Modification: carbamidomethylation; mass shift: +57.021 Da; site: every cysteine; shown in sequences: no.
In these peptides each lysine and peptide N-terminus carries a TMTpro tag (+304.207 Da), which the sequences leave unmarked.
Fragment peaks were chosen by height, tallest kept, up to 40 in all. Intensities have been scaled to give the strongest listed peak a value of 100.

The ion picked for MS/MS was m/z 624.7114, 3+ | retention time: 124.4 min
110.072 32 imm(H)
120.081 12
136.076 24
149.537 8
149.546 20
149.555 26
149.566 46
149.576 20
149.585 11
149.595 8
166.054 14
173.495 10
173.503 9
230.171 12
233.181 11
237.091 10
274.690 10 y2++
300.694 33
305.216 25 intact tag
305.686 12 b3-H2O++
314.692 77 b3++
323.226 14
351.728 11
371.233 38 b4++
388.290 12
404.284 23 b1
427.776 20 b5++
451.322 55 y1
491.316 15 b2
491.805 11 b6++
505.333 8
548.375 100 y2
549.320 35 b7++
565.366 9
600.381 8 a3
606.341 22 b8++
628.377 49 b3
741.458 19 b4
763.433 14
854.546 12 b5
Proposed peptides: {"VSHLLQDNLPK": "high"}
Elemental formula: C72[13C]14H144N18[15N]4O23; Share of listed intensity explained: 62%; Backbone bonds with an ion: 10 of 10; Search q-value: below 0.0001; Organism: Mus musculus; Precursor neutral mass: 1871.112 Da; Order not shown by the fragments: none

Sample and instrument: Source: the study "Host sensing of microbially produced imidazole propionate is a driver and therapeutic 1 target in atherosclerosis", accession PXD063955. The sample was obtained from Mus musculus. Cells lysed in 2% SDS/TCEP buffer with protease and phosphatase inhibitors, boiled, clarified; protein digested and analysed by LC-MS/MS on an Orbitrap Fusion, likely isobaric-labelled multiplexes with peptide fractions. Enzymatic digestion was performed using trypsin. Spectra were recorded on Orbitrap Fusion using HCD fragmentation.